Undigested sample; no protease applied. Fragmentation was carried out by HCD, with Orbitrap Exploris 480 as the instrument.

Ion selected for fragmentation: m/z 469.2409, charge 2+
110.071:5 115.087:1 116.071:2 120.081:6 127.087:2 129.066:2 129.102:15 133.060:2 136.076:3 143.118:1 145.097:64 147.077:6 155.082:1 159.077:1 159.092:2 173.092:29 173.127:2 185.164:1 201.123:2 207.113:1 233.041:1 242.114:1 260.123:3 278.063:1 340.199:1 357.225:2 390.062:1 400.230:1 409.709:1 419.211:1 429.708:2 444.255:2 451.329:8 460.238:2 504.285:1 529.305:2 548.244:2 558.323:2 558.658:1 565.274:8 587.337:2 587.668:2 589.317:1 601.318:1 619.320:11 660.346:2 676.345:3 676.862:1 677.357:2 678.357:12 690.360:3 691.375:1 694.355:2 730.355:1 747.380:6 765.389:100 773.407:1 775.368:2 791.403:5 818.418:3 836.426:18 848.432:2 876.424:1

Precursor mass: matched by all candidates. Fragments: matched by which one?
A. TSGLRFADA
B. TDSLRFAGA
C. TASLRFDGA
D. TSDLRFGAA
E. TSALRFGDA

Choice C (TASLRFDGA).

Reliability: 0.99
Fragment matches:
ion	m/z
immonium F	120.08
y(2)-H2O	129.07
a(2)	145.10
y(2)	147.08
b(2)-H2O	155.08
internal AS	159.08
b(2)	173.09
internal SL-CO	173.13
internal SL	201.12
b(3)-H2O	242.11
b(3)	260.12
internal SLR	357.23
y(8)-H2O^2	409.71
precursor-H2O^2	460.24
b(5)	529.31
y(5)-NH3	548.24
y(5)	565.27
y(6)-H2O	660.35
y(6)	678.36
y(7)-H2O	747.38
y(7)	765.39
b(7)	791.40
y(8)-H2O	818.42
y(8)	836.43
b(8)	848.43